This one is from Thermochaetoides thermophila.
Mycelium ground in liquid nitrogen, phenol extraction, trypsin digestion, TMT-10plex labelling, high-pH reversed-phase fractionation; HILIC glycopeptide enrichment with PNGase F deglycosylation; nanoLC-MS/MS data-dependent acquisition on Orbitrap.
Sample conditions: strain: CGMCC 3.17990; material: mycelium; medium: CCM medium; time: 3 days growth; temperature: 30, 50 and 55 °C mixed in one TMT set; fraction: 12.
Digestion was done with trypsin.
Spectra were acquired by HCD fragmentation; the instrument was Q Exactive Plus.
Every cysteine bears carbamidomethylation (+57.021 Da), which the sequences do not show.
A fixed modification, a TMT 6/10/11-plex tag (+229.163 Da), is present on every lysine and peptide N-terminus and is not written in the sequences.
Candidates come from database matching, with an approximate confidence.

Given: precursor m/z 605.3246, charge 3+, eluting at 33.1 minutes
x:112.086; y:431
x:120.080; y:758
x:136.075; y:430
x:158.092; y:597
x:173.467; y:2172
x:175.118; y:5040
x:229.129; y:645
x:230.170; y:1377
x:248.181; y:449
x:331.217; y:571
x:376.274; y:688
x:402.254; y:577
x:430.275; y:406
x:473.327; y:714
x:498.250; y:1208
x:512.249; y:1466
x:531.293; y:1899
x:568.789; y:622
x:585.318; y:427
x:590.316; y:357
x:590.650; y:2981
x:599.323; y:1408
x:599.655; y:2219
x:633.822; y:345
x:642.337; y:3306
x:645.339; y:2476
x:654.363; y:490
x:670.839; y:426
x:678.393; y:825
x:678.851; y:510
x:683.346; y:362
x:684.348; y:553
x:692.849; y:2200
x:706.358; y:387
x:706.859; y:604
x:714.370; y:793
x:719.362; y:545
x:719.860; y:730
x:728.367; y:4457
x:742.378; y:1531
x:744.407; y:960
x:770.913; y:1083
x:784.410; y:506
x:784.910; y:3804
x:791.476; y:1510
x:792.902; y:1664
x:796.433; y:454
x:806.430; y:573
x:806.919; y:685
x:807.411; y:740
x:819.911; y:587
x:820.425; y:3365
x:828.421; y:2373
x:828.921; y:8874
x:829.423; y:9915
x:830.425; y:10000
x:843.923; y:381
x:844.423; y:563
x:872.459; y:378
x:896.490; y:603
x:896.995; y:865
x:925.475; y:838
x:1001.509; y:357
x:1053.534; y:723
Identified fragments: 175.118 = y1 | 430.275 = y4 | 678.393 = y6 | 791.476 = y7 | 585.318 = y10(2+) | 642.337 = y11(2+) | 706.859 = y12(2+) | 742.378 = y13(2+) | 331.217 = b1 | 402.254 = b2 | 531.293 = b3 | 645.339 = b4 | 744.407 = b5 | 872.459 = b6 | 158.092 = y1-17 | 229.129 = y2-17 | 925.475 = y8-17 | 1053.534 = y9-17 | 633.822 = y11-17(2+) | 599.323 = p-18(3+) | 112.086 = imm(R-17) | 120.080 = imm(F) | 230.170 = cleaved tag | 599.655 = p-18(3+)+i
Putative peptide: TAENVQELFTAIAR + a sodium ion in place of a proton (+21.982 Da) (site open) - 0.90
Protein: GTP-binding protein ypt5 (CTHT_0073810, G0SHY4)
Location: 168-181
Taxon: Chaetomium thermophilum